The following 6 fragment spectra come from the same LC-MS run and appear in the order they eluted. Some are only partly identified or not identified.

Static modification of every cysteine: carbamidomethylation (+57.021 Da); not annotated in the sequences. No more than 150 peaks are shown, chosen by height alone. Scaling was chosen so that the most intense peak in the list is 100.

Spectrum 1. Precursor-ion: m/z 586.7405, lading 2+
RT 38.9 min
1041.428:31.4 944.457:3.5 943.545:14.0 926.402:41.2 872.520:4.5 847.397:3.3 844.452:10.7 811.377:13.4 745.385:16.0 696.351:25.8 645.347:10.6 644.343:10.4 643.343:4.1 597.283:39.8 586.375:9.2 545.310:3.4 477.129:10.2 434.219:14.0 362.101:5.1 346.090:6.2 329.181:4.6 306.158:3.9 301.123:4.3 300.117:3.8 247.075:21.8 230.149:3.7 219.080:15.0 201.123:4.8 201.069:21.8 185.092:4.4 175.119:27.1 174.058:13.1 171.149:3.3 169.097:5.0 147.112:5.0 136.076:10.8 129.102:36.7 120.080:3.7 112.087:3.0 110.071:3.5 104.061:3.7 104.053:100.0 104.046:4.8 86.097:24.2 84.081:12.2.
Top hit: MDDDVYQMR
P(correct): 99%
Precursor error: +2.3 ppm | Protein: Isoleucine--tRNA ligase (ileS, A0A4Y4B5N8) | Position in protein: 206-214 | Order not shown by the fragments: none
Assignments:
104.053  imm M
112.087  imm R-NH3
136.076  imm Y
175.119  y1
219.080  a2
247.075  b2
306.158  y2
346.090  DDD internal
362.101  b3
434.219  y3
477.129  b4
597.283  y4
696.351  y5
811.377  y6
926.402  y7
1041.428  y8

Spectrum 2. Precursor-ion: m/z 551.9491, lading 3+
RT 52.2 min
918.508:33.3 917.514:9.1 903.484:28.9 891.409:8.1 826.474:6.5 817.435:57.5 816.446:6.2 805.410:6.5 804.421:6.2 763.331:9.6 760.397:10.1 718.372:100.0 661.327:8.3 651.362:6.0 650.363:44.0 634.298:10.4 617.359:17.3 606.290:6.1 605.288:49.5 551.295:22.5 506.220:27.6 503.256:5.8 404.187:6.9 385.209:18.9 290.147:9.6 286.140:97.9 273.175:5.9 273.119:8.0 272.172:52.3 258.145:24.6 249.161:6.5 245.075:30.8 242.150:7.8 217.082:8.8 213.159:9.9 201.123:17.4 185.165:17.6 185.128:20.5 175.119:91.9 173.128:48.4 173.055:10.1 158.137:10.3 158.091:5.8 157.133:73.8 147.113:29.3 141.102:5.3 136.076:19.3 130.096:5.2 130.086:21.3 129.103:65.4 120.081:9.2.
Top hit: RPAPEVIQEMVNDR
P(correct): 99%
Precursor error: -3.0 ppm | Order not shown by the fragments: R1-V6
Assignments:
158.091  y1-NH3
175.119  y1
273.119  y2-NH3
290.147  y2
404.187  y3
503.256  y4
634.298  y5
650.363  b6
651.362  b6 13C
763.331  y6
891.409  y7
Probable second peptide in the scan: DGLVIVSEDR [z=2] - b2 173.055, b3 286.140, b4 385.209, y4 506.220, y5 605.288, y6 718.372

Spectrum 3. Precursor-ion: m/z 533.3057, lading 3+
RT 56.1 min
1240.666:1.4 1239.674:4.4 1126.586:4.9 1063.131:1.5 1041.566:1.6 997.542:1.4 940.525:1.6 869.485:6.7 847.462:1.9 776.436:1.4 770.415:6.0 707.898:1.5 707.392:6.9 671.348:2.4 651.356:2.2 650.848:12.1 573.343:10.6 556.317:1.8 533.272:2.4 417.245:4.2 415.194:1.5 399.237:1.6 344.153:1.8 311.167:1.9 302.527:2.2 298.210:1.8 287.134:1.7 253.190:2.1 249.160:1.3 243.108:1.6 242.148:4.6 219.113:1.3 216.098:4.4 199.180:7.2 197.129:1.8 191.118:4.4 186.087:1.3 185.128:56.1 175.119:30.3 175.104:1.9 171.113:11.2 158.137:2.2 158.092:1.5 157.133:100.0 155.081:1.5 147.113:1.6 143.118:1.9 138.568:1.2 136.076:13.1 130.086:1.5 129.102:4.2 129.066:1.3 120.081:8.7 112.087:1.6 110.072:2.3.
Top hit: ALLGANTAVVDRLER
P(correct): 90%
Precursor error: +0.3 ppm | Order not shown by the fragments: A1-L2, G4-D11, L13-E14
Assignments:
112.087  imm R-NH3
129.066  GA internal
143.118  LG-CO internal
157.133  a2
158.092  y1-NH3
158.137  a2 13C
171.113  LG internal
175.119  y1
185.128  b2
186.087  AN internal
216.098  NT internal
242.148  LGA internal
243.108  GAN internal
287.134  y2-NH3
298.210  b3
344.153  GANT internal
399.237  y3-H2O
417.245  y3
556.317  y4-NH3
573.343  y4
650.848  y12^2+
651.356  y12^2+ 13C
671.348  y5-NH3
707.392  y13^2+
707.898  y13^2+ 13C
770.415  y6-NH3
869.485  y7-NH3
940.525  y8-NH3
1041.566  y9-NH3

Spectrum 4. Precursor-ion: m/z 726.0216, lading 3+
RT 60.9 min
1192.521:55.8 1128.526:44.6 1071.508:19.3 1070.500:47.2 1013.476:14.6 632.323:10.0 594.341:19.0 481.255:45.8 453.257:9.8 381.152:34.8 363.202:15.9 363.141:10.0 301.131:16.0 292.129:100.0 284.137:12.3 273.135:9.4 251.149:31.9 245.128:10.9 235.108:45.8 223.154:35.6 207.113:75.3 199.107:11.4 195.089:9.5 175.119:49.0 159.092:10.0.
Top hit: SFGVPFVHIPSGDKAAM[Oxidation]EDR
P(correct): 60%
Assignments:
175.119  y1
207.113  a2
223.154  HI-CO internal
235.108  b2
245.128  PF internal
251.149  HI internal
292.129  b3
481.255  PFVH internal
594.341  PFVHI internal
1128.526  y11-CH4SO
1192.521  y11

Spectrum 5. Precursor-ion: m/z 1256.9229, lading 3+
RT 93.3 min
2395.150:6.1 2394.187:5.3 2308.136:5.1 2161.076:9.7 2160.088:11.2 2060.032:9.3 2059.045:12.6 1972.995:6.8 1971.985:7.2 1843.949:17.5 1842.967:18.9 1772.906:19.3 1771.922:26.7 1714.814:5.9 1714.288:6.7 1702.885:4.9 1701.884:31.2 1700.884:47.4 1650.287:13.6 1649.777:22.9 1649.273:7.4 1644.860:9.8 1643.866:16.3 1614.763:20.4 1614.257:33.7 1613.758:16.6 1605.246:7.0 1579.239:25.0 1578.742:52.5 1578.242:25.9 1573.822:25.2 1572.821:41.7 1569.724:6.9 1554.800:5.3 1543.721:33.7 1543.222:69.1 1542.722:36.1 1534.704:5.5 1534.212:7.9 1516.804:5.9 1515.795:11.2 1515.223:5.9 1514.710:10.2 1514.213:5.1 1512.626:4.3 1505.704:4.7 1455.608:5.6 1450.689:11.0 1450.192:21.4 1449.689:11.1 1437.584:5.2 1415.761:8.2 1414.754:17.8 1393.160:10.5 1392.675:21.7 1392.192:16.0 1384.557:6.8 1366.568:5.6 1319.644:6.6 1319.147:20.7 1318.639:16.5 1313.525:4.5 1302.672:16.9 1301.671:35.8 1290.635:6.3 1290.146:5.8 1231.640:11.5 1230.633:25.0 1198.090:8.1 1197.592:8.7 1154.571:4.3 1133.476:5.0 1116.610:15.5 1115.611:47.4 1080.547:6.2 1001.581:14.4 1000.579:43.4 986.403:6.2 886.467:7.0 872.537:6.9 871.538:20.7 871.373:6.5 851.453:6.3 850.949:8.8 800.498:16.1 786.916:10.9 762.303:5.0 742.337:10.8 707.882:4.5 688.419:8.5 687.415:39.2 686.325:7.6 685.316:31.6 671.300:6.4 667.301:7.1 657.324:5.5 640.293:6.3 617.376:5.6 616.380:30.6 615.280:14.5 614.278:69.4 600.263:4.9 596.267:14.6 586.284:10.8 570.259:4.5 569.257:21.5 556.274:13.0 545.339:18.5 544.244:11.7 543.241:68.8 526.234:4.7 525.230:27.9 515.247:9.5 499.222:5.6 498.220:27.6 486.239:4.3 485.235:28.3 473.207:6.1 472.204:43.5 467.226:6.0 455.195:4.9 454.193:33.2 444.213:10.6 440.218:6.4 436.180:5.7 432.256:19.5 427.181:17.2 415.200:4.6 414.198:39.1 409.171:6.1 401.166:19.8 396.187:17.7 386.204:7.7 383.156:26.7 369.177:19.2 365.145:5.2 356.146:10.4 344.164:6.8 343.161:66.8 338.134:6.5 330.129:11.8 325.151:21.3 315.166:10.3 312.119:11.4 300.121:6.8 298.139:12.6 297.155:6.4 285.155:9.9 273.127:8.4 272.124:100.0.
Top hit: AAEAEAAAGEDFGGQSFTSEAAGAGTLADDEALAALREK
P(correct): 99%
Precursor error: +1.9 ppm | Order not shown by the fragments: A1-E3, G14-Q15, S16-F17, R37-K39
Assignments:
272.124  b3
273.127  b3 13C
312.119  EAE-H2O internal
315.166  a4
325.151  b4-H2O
330.129  EAE internal
343.161  b4
344.164  b4 13C
401.166  AEAE internal
432.256  y3
454.193  b5-H2O
455.195  b5-H2O 13C
472.204  b5
473.207  b5 13C
515.247  a6
525.230  b6-H2O
526.234  b6-H2O 13C
543.241  b6
544.244  b6 13C
545.339  y4
586.284  a7
596.267  b7-H2O
614.278  b7
615.280  b7 13C
616.380  y5
657.324  a8
667.301  b8-H2O
685.316  b8
686.325  b8 13C
687.415  y6
688.419  y6 13C
707.882  y13^2+
742.337  b9
786.916  y15^2+
800.498  y7
850.949  y17^2+
851.453  y17^2+ 13C
871.373  b10
871.538  y8
872.537  y8 13C
886.467  y18^2+
986.403  b11
1000.579  y9
1001.581  y9 13C
1080.547  y22^2+
1115.611  y10
1116.610  y10 13C
1133.476  b12
1197.592  y24^2+
1198.090  y24^2+ 13C
1230.633  y11
1231.640  y11 13C
1290.146  y26^2+
1301.671  y12
1302.672  y12 13C
1318.639  y27^2+
1319.147  y27^2+ 13C
1319.644  y27^2+ 13C2
1392.192  y28^2+
1414.754  y13
1415.761  y13 13C
1449.689  y29^2+
1450.192  y29^2+ 13C
1450.689  y29^2+ 13C2
1505.704  y30-NH3^2+
1514.213  y30^2+
1514.710  y30^2+ 13C
1515.223  y30^2+ 13C2
1515.795  y14
1516.804  y14 13C
1534.212  y31-NH3^2+
1534.704  y31-NH3^2+ 13C
1542.722  y31^2+
1543.222  y31^2+ 13C
1543.721  y31^2+ 13C2
1554.800  y15-H2O
1572.821  y15
1573.822  y15 13C
1578.242  y32^2+
1578.742  y32^2+ 13C
1579.239  y32^2+ 13C2
1605.246  y33-NH3^2+
1613.758  y33^2+
1614.257  y33^2+ 13C
1614.763  y33^2+ 13C2
1643.866  y16
1644.860  y16 13C
1649.273  y34^2+
1649.777  y34^2+ 13C
1650.287  y34^2+ 13C2
1700.884  y17
1701.884  y17 13C
1702.885  y17 13C2
1771.922  y18
1842.967  y19
1971.985  y20
1972.995  y20 13C
2059.045  y21
2060.032  y21 13C
2160.088  y22
2161.076  y22 13C
2394.187  y24

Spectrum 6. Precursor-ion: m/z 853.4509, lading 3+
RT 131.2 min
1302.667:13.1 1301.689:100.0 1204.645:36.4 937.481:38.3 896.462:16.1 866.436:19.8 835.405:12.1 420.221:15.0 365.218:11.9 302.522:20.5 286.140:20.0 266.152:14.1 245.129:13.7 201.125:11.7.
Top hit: QVASLGGDVSPFVPPAVAAFLDTGSR
P(correct): 60%
Assignments:
201.125  SL internal
245.129  y2-NH3
266.152  PPA internal
365.218  VPPA internal
420.221  y4
866.436  y8
896.462  b10-H2O
937.481  y9
1204.645  y12
1301.689  y13

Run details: Sample species: Microbacterium sp. The digestion used trypsin. Data acquired on Q Exactive HF.